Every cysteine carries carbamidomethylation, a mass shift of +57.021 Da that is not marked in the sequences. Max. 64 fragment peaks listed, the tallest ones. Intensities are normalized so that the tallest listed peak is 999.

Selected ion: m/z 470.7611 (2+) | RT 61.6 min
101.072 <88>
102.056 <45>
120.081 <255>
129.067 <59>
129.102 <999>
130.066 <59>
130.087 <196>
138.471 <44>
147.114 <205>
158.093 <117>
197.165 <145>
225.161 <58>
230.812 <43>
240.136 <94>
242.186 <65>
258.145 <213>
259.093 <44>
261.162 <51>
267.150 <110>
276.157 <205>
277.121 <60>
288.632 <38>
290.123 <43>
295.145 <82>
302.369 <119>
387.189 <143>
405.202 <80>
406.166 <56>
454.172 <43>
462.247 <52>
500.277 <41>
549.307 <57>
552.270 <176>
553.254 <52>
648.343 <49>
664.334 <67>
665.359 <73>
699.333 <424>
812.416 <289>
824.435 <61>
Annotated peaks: [(147.114, "y1"), (276.157, "y2"), (405.202, "y3"), (552.270, "y4"), (699.333, "y5"), (812.416, "y6"), (242.186, "b2"), (665.359, "b5"), (129.102, "y1-H2O"), (130.087, "y1-NH3"), (258.145, "y2-H2O"), (387.189, "y3-H2O"), (225.161, "b2-NH3"), (648.343, "b5-NH3"), (462.247, "parent-NH3²⁺"), (259.093, "internal EE"), (261.162, "internal LF"), (267.150, "internal FF-CO"), (277.121, "internal FE"), (295.145, "internal FF"), (102.056, "immonium E"), (120.081, "immonium F")]
Top hit: KLFFEEK (99%)
Modifications: none | Molecular formula: C46H69N9O12 | Mass error: +1.1 ppm | Bond coverage: 6 of 6 | From protein: Large ribosomal subunit protein mL59 (MRPL25, P23369) | Residues: 87-93 | Taxon: Saccharomyces cerevisiae | Observed mass: 939.508 Da

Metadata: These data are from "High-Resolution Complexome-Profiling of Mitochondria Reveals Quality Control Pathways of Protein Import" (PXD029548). The sample was obtained from Saccharomyces cerevisiae. Conditions of this sample: material: isolated mitochondria; extract: digitonin-solubilised protein complexes, blue native gel slice; fraction: gel slice 113. The protease here was trypsin. Acquisition instrument: Orbitrap Exploris 480.